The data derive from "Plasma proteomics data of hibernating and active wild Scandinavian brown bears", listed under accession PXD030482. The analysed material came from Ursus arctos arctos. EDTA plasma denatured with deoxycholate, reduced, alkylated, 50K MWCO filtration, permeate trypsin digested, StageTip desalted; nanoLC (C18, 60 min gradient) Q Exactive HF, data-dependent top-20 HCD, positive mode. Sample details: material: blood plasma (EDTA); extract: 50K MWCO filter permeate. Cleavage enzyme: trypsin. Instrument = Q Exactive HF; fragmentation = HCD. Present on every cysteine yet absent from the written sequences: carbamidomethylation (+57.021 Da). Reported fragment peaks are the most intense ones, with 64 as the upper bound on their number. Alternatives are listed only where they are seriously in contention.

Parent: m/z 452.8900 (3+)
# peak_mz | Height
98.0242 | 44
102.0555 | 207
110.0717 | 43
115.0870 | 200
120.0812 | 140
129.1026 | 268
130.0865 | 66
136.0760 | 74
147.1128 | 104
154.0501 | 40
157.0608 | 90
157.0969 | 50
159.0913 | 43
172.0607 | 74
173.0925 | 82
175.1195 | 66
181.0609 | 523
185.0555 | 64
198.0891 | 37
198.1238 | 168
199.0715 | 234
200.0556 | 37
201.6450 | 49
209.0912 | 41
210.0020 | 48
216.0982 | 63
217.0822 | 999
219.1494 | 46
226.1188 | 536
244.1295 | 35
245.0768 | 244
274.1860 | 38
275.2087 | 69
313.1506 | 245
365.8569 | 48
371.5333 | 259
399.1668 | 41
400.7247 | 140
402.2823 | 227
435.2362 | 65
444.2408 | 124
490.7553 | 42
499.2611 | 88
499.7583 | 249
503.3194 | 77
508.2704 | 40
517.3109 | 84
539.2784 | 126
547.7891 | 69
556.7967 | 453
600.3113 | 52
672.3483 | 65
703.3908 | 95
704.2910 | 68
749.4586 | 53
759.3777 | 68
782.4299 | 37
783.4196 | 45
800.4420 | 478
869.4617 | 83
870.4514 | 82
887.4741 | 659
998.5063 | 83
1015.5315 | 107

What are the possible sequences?
DEPQSPWDRVK
ID confidence: 99%

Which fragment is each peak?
[(102.0555, "Imm-E"), (129.1026, "y1-H2O+"), (130.0865, "y1-NH3+"), (147.1128, "y1+"), (159.0913, "Imm-W"), (198.0891, "int QS-H2O"), (198.1238, "int PQ-CO"), (201.6450, "y3++"), (216.0982, "int QS"), (217.0822, "a2+"), (226.1188, "int PQ"), (245.0768, "b2+"), (313.1506, "int PQS"), (371.5333, "y9+++"), (399.1668, "int PWD"), (400.7247, "y6++"), (402.2823, "y3+"), (435.2362, "y7-H2O++"), (444.2408, "y7++"), (499.2611, "y8-H2O++"), (499.7583, "y8-NH3++"), (508.2704, "y8++"), (517.3109, "y4+"), (547.7891, "y9-H2O++"), (556.7967, "y9++"), (703.3908, "y5+"), (782.4299, "y6-H2O+"), (783.4196, "y6-NH3+"), (800.4420, "y6+"), (869.4617, "y7-H2O+"), (870.4514, "y7-NH3+"), (887.4741, "y7+"), (998.5063, "y8-NH3+"), (1015.5315, "y8+")]